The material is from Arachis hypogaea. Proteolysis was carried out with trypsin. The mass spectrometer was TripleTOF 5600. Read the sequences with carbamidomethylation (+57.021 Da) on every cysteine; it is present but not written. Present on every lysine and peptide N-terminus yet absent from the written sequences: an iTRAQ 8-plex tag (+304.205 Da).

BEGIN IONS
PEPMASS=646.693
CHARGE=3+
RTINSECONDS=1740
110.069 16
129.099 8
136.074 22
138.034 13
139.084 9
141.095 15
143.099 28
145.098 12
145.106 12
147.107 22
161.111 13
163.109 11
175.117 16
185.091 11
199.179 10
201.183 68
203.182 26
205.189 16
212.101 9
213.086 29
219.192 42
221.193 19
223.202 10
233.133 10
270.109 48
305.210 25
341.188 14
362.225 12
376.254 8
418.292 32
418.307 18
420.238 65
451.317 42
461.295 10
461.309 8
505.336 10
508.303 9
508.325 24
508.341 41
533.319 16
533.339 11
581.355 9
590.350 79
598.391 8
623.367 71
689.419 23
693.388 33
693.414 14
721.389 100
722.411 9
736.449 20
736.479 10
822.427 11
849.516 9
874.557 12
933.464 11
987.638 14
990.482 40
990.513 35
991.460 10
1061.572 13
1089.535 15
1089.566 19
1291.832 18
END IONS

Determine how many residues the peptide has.
The peptide is 13 residues long.

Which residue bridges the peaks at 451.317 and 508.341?
The gap comes to 57.024. The residue that fits is glycine (G), residue mass 57.021.

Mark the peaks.
y1 (451.32) | y2 (508.34) | y3 (623.37) | y4 (736.45) | b1 (420.24) | b2 (533.32) | b3 (590.35) | b4 (721.39) | b6 (933.46) | b7 (990.48) | b8 (1089.57) | a2 (505.34) | a4 (693.39) | PDG internal (270.11) | intact tag (305.21)

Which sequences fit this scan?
{"DLGMPDGVLIN[+0.9840]GK": "99%"}